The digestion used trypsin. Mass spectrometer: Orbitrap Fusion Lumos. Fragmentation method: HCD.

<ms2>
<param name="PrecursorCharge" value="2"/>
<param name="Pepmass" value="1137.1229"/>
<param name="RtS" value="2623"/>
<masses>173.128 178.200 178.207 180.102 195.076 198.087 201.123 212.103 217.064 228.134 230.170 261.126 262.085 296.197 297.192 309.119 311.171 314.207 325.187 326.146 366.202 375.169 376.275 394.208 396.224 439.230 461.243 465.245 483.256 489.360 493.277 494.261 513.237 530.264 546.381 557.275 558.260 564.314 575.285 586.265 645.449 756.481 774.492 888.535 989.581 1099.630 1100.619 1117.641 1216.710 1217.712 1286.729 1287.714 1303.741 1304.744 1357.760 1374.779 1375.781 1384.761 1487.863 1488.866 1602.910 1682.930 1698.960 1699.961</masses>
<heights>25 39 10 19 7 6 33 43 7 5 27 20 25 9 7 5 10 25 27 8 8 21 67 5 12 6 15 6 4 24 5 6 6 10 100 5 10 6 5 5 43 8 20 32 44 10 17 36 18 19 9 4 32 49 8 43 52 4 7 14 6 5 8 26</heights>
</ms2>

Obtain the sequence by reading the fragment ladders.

Precursor m/z 1137.1229, charge 2+, neutral mass 2272.231 Da.

Starting from water plus a proton (19.018), the y series reads from the C-terminus:
y1 376.275: +357.257 = K(+229.16)
y2 489.360: +113.085 = L/I
y3 546.381: +57.021 = G
y4 645.449: +99.068 = V
y5 774.492: +129.043 = E
y6 888.535: +114.043 = N
y7 989.581: +101.046 = T
y8 1117.641: +128.060 = Q
y9 1216.710: +99.069 = V
y10 1303.741: +87.031 = S
y11 1374.779: +71.038 = A
y12 1487.863: +113.084 = L/I
y14 1698.960: +211.097 = a gap that may be N + P (this step gives no order)
Gap between the last y ion and the whole peptide (MH+): 574.28 = a stretch that the mass alone does not identify

b series, reading in from the N-terminus, initial value a proton (1.007):
b2 201.123: +200.116 = a gap that may be L/I + S, or T + V (this step gives no order)
b3 314.207: +113.084 = L/I
b4 461.243: +147.036 = M(+15.99)
b5 575.285: +114.042 = N

So far the sequence reads [gap 200.116]LM[Oxidation]N[gap 211.097]LASVQTNEVGLK[TMT6plex], with masses in place of the unread parts. Leu and Ile weigh the same, so both are written L.

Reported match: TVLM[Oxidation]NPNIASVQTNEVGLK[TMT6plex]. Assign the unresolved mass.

The gap of 200.116 is TV, calculated 200.116.
The gap of 211.097 is PN, calculated 211.096.
The whole peptide comes to 2272.230 Da, against 2272.231 measured.

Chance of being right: 99%
Annotation: {"y1": 376.275, "y2": 489.360, "y3": 546.381, "y4": 645.449, "y5": 774.492, "y6": 888.535, "y7": 989.581, "y8": 1117.641, "y9": 1216.710, "y10": 1303.741, "y11": 1374.779, "y12": 1487.863, "y14": 1698.960, "b2": 201.123, "b3": 314.207, "b4": 461.243, "b5": 575.285, "y5-18": 756.481, "y8-18": 1099.630, "y8-17": 1100.619, "y11-17": 1357.760, "b3-18": 296.197, "b5-18": 557.275, "b5-17": 558.260, "a2": 173.128, "int. NP": 212.103, "int. NI": 228.134, "int. LM[Oxidation]": 261.126, "int. M[Oxidation]N": 262.085, "int. PNI": 325.187, "int. NPN": 326.146, "int. LM[Oxidation]N": 375.169, "int. PNIA": 396.224, "int. NPNI": 439.230, "int. PNIAS": 483.256, "tag ion": 230.170, "y9+i": 1217.712, "y10+i": 1304.744, "y11+i": 1375.781}